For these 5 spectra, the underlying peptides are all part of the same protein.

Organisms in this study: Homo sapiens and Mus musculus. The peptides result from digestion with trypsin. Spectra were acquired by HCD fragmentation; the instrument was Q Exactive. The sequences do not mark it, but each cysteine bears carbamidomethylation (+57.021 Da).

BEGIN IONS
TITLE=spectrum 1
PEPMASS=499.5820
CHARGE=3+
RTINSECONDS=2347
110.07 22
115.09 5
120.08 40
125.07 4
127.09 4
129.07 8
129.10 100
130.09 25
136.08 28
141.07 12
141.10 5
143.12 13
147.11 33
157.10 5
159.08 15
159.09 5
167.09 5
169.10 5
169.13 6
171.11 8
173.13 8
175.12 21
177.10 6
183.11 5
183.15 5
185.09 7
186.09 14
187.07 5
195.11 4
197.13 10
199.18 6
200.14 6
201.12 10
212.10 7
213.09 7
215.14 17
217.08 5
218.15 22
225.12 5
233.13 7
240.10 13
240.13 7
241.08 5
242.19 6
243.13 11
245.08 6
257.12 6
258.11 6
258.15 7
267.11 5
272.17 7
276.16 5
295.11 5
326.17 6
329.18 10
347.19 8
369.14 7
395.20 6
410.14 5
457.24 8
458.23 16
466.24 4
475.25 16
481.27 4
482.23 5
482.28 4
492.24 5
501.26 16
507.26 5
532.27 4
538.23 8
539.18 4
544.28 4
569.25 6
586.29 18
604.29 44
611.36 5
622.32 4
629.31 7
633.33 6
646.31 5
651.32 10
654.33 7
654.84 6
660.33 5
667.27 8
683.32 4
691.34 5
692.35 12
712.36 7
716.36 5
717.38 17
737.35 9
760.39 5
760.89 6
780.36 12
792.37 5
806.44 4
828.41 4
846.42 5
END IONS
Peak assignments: 147.11 (y1), 218.15 (y2), 347.19 (y3), 475.25 (y4), 604.29 (y5), 717.38 (y6), 846.42 (y7), 242.19 (b2), 195.11 (b3++), 651.32 (b5), 326.17 (b5++), 780.36 (b6), 129.10 (y1-H2O), 130.09 (y1-NH3), 200.14 (y2-H2O), 201.12 (y2-NH3), 329.18 (y3-H2O), 457.24 (y4-H2O), 458.23 (y4-NH3), 586.29 (y5-H2O), 828.41 (y7-H2O), 683.32 (y11-H2O++), 716.36 (b6-CH4SO), 410.14 (internal M(ox)FD), 539.18 (internal M(ox)FDE), 120.08 (imm(F))
Potential peptides: {"IKM(ox)FDELEQEAK": "99%"}

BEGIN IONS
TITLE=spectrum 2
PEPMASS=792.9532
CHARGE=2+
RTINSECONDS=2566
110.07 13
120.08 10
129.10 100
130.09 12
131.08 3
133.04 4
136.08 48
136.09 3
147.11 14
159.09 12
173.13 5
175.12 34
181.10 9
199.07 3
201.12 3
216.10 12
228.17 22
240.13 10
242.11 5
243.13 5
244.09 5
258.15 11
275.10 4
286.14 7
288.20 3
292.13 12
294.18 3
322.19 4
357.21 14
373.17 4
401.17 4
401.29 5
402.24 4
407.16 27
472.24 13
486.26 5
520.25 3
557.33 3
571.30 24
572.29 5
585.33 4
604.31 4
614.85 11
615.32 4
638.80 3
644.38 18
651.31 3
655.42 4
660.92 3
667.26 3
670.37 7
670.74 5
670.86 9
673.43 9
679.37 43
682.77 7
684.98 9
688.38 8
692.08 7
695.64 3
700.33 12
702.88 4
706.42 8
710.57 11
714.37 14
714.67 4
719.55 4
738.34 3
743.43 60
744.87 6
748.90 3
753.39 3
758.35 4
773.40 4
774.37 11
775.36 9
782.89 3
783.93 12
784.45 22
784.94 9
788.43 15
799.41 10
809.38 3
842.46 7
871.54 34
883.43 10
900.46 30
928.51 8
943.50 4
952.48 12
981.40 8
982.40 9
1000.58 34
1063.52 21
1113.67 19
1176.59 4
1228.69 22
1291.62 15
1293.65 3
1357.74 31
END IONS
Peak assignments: 175.12 (y1), 288.20 (y2), 401.29 (y3), 644.38 (y5), 743.43 (y6), 871.54 (y7), 1000.58 (y8), 1113.67 (y9), 557.33 (y9++), 1228.69 (y10), 614.85 (y10++), 1357.74 (y11), 679.37 (y11++), 228.17 (b2), 357.21 (b3), 472.24 (b4), 585.33 (b5), 714.37 (b6), 842.46 (b7), 670.37 (y11-H2O++), 670.86 (y11-NH3++), 784.45 (prec-NH3++), 373.17 (internal KED), 486.26 (internal KEDL)
Potential peptides: {"VKEDLEKVNEILR": "99%"}
Further peaks fit a co-eluting peptide: YQDLYTVEPNNAR (2+, m/z 791.88): 292.13 (b2), 407.16 (b3), 571.30 (y5), 799.41 (y7), 900.46 (y8), 1063.52 (y9)

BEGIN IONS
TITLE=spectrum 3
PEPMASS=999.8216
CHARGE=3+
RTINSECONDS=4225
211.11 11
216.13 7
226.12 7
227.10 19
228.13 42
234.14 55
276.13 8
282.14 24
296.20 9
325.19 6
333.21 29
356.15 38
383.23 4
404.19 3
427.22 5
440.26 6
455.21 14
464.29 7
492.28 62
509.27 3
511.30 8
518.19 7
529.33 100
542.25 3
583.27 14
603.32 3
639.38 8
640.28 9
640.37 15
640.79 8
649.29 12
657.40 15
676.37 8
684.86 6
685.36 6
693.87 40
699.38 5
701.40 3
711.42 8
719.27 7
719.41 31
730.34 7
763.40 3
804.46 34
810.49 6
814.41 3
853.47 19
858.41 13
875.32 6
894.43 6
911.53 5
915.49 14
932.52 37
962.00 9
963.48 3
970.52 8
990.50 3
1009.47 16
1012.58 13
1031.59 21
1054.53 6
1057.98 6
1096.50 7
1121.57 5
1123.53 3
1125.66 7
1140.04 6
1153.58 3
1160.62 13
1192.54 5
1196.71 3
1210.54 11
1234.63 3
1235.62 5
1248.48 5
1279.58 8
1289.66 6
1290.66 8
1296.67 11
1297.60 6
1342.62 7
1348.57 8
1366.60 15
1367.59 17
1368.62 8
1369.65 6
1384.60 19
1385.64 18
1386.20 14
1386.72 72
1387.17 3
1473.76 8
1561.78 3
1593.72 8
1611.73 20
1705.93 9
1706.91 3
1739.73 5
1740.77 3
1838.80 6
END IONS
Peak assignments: 234.14 (y2), 333.21 (y3), 529.33 (y5), 657.40 (y6), 804.46 (y7), 932.52 (y8), 1031.59 (y9), 1160.62 (y10), 1289.66 (y11), 1386.72 (y12), 693.87 (y12++), 1473.76 (y13), 1140.04 (y21++), 228.13 (b2), 325.19 (b3), 509.27 (b5), 719.41 (b7), 1121.57 (b11), 1611.73 (b16), 216.13 (y2-H2O), 639.38 (y6-H2O), 915.49 (y8-NH3), 684.86 (y12-H2O++), 685.36 (y12-NH3++), 211.11 (b2-NH3), 701.40 (b7-H2O), 1593.72 (b16-H2O), 226.12 (internal QP), 227.10 (internal PE), 276.13 (internal QF), 282.14 (internal PPS), 296.20 (internal PVV), 356.15 (internal PEE), 383.23 (internal PVVS), 404.19 (internal QFQ), 455.21 (internal PEEV), 492.28 (internal PPSPL), 518.19 (internal PSSMD), 583.27 (internal PEEVQ), 730.34 (internal PEEVQF), 1290.66 (y11 M+1)
Potential peptides: {"VQPPSPLPSSMDSNSSPEEVQFQPVVSK": "99%"}

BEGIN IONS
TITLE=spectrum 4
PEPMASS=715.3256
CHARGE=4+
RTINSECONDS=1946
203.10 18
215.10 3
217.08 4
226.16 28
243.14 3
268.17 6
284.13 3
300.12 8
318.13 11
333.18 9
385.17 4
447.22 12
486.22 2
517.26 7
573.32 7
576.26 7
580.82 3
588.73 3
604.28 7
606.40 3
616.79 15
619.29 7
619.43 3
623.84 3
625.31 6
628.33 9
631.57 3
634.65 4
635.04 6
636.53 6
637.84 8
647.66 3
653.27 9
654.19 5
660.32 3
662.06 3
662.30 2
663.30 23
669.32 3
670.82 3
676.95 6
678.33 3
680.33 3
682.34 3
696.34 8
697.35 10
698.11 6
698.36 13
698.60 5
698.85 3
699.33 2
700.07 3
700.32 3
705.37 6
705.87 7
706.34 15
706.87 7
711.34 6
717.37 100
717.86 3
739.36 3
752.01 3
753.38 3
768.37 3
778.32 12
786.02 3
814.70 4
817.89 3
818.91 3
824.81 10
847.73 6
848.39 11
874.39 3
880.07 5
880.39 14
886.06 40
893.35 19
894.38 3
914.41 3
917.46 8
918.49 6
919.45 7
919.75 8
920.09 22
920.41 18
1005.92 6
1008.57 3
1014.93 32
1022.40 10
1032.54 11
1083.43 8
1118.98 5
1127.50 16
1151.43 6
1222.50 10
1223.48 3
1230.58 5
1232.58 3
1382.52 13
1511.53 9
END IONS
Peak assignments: 333.18 (y3), 447.22 (y4), 576.26 (y5), 663.30 (y6), 778.32 (y7), 893.35 (y8), 1022.40 (y9), 1151.43 (y10), 1382.52 (y12), 1511.53 (y13), 824.81 (y14++), 1014.93 (y18++), 676.95 (y18+++), 1127.50 (y20++), 752.01 (y20+++), 814.70 (y22+++), 847.73 (y23+++), 886.06 (y24+++), 919.75 (y25+++), 203.10 (b2), 318.13 (b3), 818.91 (b15++), 1005.92 (y18-H2O++), 1118.98 (y20-NH3++), 300.12 (b3-H2O), 486.22 (b5-H2O), 268.17 (internal PAV), 606.40 (internal PKPAVI), 920.09 (y25+++ M+1)
Potential peptides: {"TTDVSTPKPAVIHECAEEDDSENGEK": "99%"}

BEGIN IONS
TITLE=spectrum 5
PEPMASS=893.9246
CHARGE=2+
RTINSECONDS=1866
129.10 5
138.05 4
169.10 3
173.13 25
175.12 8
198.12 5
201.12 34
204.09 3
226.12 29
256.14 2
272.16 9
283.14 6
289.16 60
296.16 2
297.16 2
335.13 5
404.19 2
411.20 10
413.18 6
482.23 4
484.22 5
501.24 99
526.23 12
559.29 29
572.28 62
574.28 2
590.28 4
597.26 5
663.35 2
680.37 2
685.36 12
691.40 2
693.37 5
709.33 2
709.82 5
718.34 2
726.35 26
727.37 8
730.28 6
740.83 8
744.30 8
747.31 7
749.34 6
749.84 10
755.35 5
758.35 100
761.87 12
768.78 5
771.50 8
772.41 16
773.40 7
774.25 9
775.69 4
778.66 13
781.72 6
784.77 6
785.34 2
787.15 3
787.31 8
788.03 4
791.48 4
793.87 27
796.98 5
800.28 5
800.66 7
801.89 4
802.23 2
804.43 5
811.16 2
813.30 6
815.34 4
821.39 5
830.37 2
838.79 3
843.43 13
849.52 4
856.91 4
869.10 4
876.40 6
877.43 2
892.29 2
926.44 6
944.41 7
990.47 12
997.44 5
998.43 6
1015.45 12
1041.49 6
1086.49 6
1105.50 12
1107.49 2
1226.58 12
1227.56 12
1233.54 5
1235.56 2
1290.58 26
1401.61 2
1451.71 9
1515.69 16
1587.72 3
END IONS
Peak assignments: 175.12 (y1), 289.16 (y2), 404.19 (y3), 501.24 (y4), 572.28 (y5), 685.36 (y6), 843.43 (y8), 990.47 (y9), 1105.50 (y10), 1290.58 (y12), 709.82 (y13++), 1515.69 (y14), 758.35 (y14++), 793.87 (y15++), 201.12 (b2), 272.16 (b3), 944.41 (b9), 1015.45 (b10), 484.22 (y4-NH3), 1226.58 (y12-CH4SO), 1401.61 (y13-NH3), 726.35 (y14-CH4SO++), 749.34 (y14-H2O++), 749.84 (y14-NH3++), 761.87 (y15-CH4SO++), 785.34 (y15-NH3++), 997.44 (b10-H2O), 998.43 (b10-NH3), 173.13 (a2), 169.10 (internal AP), 198.12 (internal PQ-CO), 226.12 (internal PQ), 283.14 (internal PQG), 297.16 (internal APQ), 411.20 (internal PQGQ), 526.23 (internal PQGQD)
Potential peptides: {"TVAPQGQDM(ox)ASIAPDNR": "99%"}

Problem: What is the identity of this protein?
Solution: Ankyrin-2 (ANK2, Q01484, Homo sapiens).